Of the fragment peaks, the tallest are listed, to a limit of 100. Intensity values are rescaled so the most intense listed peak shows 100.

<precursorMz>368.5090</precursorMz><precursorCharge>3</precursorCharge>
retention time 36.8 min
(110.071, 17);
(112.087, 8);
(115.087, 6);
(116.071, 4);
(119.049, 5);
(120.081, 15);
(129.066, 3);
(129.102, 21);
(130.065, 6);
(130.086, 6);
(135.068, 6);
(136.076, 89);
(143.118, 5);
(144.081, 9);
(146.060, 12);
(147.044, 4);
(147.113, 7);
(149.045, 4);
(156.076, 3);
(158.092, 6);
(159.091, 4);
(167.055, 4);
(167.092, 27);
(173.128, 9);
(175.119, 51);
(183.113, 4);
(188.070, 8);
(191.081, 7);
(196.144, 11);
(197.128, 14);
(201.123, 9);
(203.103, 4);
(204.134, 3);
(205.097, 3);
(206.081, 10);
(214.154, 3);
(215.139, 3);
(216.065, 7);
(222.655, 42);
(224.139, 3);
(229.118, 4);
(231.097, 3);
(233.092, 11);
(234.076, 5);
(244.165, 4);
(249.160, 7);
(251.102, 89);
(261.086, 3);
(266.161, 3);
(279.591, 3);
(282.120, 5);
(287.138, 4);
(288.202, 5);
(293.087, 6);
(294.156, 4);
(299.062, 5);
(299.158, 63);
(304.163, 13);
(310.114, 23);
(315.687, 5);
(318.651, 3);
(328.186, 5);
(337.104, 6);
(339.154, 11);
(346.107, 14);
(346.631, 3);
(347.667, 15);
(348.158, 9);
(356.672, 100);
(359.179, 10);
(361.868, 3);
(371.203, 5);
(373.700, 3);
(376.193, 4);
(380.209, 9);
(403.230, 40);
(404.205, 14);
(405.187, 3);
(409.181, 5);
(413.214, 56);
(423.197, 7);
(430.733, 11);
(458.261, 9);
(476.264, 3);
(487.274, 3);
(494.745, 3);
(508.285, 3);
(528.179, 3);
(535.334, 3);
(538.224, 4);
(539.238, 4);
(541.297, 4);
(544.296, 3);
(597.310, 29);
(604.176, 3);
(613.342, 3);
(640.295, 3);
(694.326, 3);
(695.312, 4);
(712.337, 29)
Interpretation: DYIDH(cam)VER, good, 90%
Mods: carbamidomethylation on H5
Chemical formula: C47H70N14O17
Precursor error: +0.8 ppm
Cleavages seen: 7 of 7
From protein: S-arrestin (SAG, P08168)
Species: Bos taurus
Measured neutral mass: 1102.505 Da
Residues whose order the peaks leave open: none
Peak assignments:
110.071,imm H
112.087,imm R-NH3
136.076,imm Y
158.092,y1-NH3
175.119,y1
201.123,int. ID-CO
229.118,int. ID
251.102,a2
261.086,b2-H2O
266.161,int. H(cam)V-CO
282.120,int. DH(cam)-CO
287.138,y2-NH3
294.156,int. H(cam)V
299.158,y4^2
304.163,y2
310.114,int. DH(cam)
347.667,y5-H2O^2
348.158,y5-NH3^2
356.672,y5^2
403.230,y3
404.205,y6-H2O^2
409.181,int. DH(cam)V
413.214,y6^2
423.197,int. IDH(cam)
494.745,y7^2
538.224,int. DH(cam)VE
597.310,y4
694.326,y5-H2O
695.312,y5-NH3
712.337,y5

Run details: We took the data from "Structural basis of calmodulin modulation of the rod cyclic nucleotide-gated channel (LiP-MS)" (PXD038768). Organism(s): Bos taurus. Recorded for this sample: material: rod outer segment membranes. Cleaved with trypsin. Instrument: Orbitrap Exploris 480; fragmentation: HCD.